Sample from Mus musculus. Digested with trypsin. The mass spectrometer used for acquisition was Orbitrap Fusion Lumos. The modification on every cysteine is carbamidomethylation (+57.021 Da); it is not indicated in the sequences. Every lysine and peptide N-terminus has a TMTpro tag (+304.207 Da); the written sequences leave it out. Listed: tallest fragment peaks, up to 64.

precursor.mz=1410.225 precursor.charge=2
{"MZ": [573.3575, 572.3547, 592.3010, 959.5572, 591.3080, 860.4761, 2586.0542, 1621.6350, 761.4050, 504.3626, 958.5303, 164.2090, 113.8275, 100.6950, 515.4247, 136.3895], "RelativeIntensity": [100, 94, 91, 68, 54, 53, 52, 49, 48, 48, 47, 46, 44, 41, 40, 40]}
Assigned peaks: 572.3547 y5, 958.5303 y9, 591.3080 b3 +GDN, 761.4050 b5 +VA, 860.4761 b6 +V
Best hit: GDNVAVIGEIDEETDSALDLGNIR 60%